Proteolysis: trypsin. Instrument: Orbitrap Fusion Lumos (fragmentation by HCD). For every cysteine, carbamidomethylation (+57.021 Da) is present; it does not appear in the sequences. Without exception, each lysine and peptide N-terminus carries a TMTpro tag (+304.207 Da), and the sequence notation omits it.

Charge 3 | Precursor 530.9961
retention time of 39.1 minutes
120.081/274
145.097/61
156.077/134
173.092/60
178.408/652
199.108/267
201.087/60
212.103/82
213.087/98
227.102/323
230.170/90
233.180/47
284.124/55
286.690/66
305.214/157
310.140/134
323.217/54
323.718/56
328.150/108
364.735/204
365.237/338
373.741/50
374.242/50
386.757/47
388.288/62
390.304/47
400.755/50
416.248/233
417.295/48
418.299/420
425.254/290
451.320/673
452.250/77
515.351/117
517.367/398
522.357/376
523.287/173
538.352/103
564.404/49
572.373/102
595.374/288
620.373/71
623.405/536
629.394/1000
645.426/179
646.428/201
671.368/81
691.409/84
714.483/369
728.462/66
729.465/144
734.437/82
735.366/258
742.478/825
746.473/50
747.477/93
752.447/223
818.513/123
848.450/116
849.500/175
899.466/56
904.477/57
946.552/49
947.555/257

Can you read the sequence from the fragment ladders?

The neutral mass of the precursor (m/z 530.9961, 3+) is 1589.966 Da.

y ions read from the C-terminal end; the starting point is water plus a proton (19.018):
y1 451.320: +432.302 = K(+304.21)
y2 522.357: +71.037 = A
y3 623.405: +101.048 = T
y4 752.447: +129.042 = E
y5 849.500: +97.053 = P
MH+ exceeds the last y ion by 741.47, corresponding to residues left unassigned

The b ladder begins at 1.007 (a proton) and is read from the N-terminus:
b2 515.351: +514.344 = possibly L/I + P, after taking off the terminal +304.21
b3 572.373: +57.022 = G
b4 629.394: +57.021 = G
b5 742.478: +113.084 = L/I

From these steps alone: [514.344 Da]GGLPETAK. L stands for leucine or isoleucine, which have the same mass.

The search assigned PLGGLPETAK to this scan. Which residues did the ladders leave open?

Gap 514.344 -> [TMTpro]-PL (514.344)
Peptide mass: 1589.964 Da (calculated).

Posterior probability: 0.98
What each peak is: {"intact tag": 305.214, "internal PET-H2O": 310.140, "internal PET": 328.150, "y5-H2O 2+": 416.248, "y5 2+": 425.254, "y1": 451.320, "b2": 515.351, "y2": 522.357, "b3": 572.373, "y3": 623.405, "b4": 629.394, "a5": 714.483, "y4-H2O": 734.437, "b5": 742.478, "y4": 752.447, "y5": 849.500}